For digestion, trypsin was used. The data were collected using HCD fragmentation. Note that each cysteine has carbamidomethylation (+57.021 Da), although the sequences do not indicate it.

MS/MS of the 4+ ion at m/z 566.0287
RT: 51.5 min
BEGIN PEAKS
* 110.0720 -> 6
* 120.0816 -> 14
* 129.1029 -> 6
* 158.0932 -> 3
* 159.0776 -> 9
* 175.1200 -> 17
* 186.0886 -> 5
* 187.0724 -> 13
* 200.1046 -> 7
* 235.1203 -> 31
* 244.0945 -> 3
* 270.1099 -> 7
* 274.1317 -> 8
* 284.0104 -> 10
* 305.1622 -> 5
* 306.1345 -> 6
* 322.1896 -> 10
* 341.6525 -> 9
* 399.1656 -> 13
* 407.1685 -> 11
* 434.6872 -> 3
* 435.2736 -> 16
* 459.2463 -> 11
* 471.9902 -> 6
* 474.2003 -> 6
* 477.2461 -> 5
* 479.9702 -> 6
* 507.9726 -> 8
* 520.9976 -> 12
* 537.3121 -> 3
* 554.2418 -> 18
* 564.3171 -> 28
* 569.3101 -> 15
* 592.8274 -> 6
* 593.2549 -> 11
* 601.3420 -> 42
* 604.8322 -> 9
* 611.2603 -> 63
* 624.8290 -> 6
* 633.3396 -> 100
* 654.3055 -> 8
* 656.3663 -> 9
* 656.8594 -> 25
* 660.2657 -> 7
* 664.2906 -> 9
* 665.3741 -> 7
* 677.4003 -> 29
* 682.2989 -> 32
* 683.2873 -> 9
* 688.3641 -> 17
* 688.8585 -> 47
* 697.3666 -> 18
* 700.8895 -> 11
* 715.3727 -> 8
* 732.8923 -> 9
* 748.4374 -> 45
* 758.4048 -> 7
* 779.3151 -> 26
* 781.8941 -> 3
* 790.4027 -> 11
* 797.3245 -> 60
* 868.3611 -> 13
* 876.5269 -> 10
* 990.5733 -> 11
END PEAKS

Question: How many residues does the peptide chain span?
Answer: Residue count: 21.

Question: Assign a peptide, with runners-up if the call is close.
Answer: HPGDFGADAQGAM(ox)NKALELFR
Assignment confidence: 99%

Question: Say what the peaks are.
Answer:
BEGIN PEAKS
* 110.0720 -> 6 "immonium H"
* 120.0816 -> 14 "immonium F"
* 129.1029 -> 6 "n/a"
* 158.0932 -> 3 "y1-17"
* 159.0776 -> 9 "internal AD-28"
* 175.1200 -> 17 "y1"
* 186.0886 -> 5 "internal QG"
* 187.0724 -> 13 "internal AD"
* 200.1046 -> 7 "internal AQ"
* 235.1203 -> 31 "b2"
* 244.0945 -> 3 "internal GAD"
* 270.1099 -> 7 "internal PGD"
* 274.1317 -> 8 "b3-18"
* 284.0104 -> 10 "n/a"
* 305.1622 -> 5 "y2-17"
* 306.1345 -> 6 "b6(2+)"
* 322.1896 -> 10 "y2"
* 341.6525 -> 9 "b7(2+)"
* 399.1656 -> 13 "b8(2+)"
* 407.1685 -> 11 "b4"
* 434.6872 -> 3 "b9(2+)"
* 435.2736 -> 16 "y3"
* 459.2463 -> 11 "n/a"
* 471.9902 -> 6 "n/a"
* 474.2003 -> 6 "internal PGDFG"
* 477.2461 -> 5 "n/a"
* 479.9702 -> 6 "n/a"
* 507.9726 -> 8 "n/a"
* 520.9976 -> 12 "n/a"
* 537.3121 -> 3 "y9-64(2+)"
* 554.2418 -> 18 "b5"
* 564.3171 -> 28 "y4"
* 569.3101 -> 15 "y9(2+)"
* 592.8274 -> 6 "n/a"
* 593.2549 -> 11 "b6-18"
* 601.3420 -> 42 "y11-64(2+)"
* 604.8322 -> 9 "y10(2+)"
* 611.2603 -> 63 "b6"
* 624.8290 -> 6 "y11-17(2+)"
* 633.3396 -> 100 "y11(2+)"
* 654.3055 -> 8 "a7"
* 656.3663 -> 9 "n/a"
* 656.8594 -> 25 "n/a"
* 660.2657 -> 7 "n/a"
* 664.2906 -> 9 "b7-18"
* 665.3741 -> 7 "y12-64(2+)"
* 677.4003 -> 29 "y5"
* 682.2989 -> 32 "b7"
* 683.2873 -> 9 "n/a"
* 688.3641 -> 17 "y12-18(2+)"
* 688.8585 -> 47 "y12-17(2+)"
* 697.3666 -> 18 "y12(2+)"
* 700.8895 -> 11 "y13-64(2+)"
* 715.3727 -> 8 "n/a"
* 732.8923 -> 9 "y13(2+)"
* 748.4374 -> 45 "y6"
* 758.4048 -> 7 "y14-64(2+)"
* 779.3151 -> 26 "b8-18"
* 781.8941 -> 3 "y14-17(2+)"
* 790.4027 -> 11 "y14(2+)"
* 797.3245 -> 60 "b8"
* 868.3611 -> 13 "b9"
* 876.5269 -> 10 "y7"
* 990.5733 -> 11 "y8"
END PEAKS

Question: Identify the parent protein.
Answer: Myoglobin (MB, P02144), residues 120 to 140.